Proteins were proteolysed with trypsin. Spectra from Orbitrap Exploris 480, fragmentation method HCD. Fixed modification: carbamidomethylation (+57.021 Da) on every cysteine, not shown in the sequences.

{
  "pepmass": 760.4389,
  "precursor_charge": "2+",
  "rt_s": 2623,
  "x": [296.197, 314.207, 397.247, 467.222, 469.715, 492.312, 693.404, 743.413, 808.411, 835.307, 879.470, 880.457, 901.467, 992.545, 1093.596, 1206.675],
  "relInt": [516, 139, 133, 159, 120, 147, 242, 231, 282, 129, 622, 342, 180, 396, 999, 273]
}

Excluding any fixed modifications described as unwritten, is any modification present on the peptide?
No modification to report.

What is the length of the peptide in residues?
It contains 13 residues.

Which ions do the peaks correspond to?
467.222 y3 +EYR; 693.404 y5 +LI; 808.411 y6 +D; 879.470 y7 +A; 992.545 y8 +I; 1093.596 y9 +T; 1206.675 y10 +I; 314.207 b3 +LSL; 296.197 b3-H2O

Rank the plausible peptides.
LSLITIADLIEYR, 0.99